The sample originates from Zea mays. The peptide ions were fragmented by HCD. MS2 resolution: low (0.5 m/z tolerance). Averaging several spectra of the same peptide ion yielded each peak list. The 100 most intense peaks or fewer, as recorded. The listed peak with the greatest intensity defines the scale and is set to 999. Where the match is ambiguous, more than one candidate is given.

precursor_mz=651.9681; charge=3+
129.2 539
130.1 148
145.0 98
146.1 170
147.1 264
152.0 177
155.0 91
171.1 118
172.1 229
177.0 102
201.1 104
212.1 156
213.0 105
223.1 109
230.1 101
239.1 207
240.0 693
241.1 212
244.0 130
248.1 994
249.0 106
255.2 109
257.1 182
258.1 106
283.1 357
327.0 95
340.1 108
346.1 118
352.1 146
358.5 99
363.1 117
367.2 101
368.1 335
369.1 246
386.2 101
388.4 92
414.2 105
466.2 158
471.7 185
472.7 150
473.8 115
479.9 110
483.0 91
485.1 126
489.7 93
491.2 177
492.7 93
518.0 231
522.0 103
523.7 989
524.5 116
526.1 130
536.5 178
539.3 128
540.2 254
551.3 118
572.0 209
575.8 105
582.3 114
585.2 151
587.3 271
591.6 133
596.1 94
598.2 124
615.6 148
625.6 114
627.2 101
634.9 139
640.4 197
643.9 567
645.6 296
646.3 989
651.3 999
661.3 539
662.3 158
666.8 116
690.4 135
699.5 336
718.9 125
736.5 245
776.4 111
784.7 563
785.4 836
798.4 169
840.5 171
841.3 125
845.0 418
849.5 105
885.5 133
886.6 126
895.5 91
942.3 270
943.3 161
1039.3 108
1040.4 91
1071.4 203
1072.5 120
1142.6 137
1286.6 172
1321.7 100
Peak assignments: [(147.1, "y1 +K"), (248.1, "y2 +T"), (363.1, "y3 +D"), (491.2, "y4 +Q"), (661.3, "y6 +GL"), (798.4, "y7 +H"), (885.5, "y8 +S"), (942.3, "y9 +G"), (471.7, "y9^2"), (1071.4, "y10 +E"), (536.5, "y10^2"), (1286.6, "y13 +GSA"), (643.9, "y13^2"), (736.5, "y15^2 +GQ"), (784.7, "y16^2 +P"), (523.7, "y16^3"), (849.5, "y17^2 +E"), (257.1, "b2 +QQ"), (386.2, "b3 +E"), (540.2, "b5 +PG"), (230.1, "y2-H2O"), (346.1, "y3-NH3"), (587.3, "y5-NH3"), (239.1, "b2-H2O"), (240.0, "b2-NH3"), (368.1, "b3-H2O"), (466.2, "b4-NH3"), (845.0, "b17-H2O^2"), (129.2, "b2^2 or y1-H2O"), (646.3, "precursor-H2O^3"), (662.3, "y6 13C"), (943.3, "y9 13C"), (1072.5, "y10 13C")]
Candidates:
#1 QQEPGQGSAEGSHGLQDTK, confident
Modifications: none; Monoisotopic mass: 1952.8824 Da; Share of listed intensity explained: 50%